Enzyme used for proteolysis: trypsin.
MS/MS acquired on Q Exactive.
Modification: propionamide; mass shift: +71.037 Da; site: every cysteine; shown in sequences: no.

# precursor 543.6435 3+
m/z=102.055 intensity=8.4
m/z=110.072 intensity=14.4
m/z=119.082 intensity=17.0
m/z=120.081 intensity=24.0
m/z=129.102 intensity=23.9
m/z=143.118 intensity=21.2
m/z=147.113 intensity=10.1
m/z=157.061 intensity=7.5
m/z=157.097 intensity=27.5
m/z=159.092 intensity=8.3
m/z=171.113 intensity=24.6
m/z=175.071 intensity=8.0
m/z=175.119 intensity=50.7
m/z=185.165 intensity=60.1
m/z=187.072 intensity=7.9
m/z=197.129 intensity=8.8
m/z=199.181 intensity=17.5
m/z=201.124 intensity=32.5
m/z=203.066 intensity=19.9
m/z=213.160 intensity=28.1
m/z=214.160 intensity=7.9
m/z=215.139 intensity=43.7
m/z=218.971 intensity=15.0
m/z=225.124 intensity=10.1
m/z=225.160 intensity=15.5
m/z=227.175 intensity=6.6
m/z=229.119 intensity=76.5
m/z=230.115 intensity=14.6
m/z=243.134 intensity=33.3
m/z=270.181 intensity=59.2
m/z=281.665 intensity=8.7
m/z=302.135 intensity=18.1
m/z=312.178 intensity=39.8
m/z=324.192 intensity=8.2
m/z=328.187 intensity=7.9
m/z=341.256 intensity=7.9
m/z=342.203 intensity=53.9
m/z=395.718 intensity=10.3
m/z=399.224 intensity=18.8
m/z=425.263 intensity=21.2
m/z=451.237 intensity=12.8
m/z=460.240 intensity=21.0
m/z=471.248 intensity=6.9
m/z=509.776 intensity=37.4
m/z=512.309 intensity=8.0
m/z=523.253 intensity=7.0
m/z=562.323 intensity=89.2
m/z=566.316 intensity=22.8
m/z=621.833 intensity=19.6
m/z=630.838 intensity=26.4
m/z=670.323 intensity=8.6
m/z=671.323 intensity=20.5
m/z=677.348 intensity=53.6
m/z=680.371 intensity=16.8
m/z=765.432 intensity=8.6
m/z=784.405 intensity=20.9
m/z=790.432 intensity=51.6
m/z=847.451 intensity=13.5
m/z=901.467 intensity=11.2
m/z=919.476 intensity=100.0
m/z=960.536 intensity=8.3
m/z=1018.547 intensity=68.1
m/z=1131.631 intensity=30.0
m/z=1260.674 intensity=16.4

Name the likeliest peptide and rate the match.
VGLVELVEIDHIHR
Confidence: very high, 99%

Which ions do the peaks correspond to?
102.055 (immonium E), 110.072 (immonium H), 129.102 (a2), 143.118 (internal GL-CO), 157.097 (b2), 171.113 (internal GL), 175.119 (y1), 185.165 (internal LV-CO), 201.124 (internal VE-CO), 213.160 (internal LV), 215.139 (internal EL-CO), 225.124 (internal EL-H2O), 229.119 (internal VE), 243.134 (internal EL), 270.181 (b3), 281.665 (y4²⁺), 312.178 (y2), 324.192 (internal LVE-H2O), 342.203 (internal LVE), 395.718 (y6²⁺), 399.224 (internal GLVE), 425.263 (y3), 451.237 (y7-H2O²⁺), 460.240 (y7²⁺), 471.248 (internal ELVE), 509.776 (y8²⁺), 562.323 (y4), 566.316 (y9²⁺), 621.833 (y10-H2O²⁺), 630.838 (y10²⁺), 677.348 (y5), 680.371 (y11²⁺), 765.432 (y13²⁺), 790.432 (y6), 901.467 (y7-H2O), 919.476 (y7), 1018.547 (y8), 1131.631 (y9), 1260.674 (y10)

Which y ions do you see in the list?
y1, y2, y3, y4, y5, y6, y7, y8, y9, y10, y11 and y13.

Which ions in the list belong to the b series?
b2 and b3.

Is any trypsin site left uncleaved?
No missed sites.

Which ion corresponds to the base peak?
The annotation at m/z 919.476 is y7, which stands for the last 7 residues (EIDHIHR), charge 1+.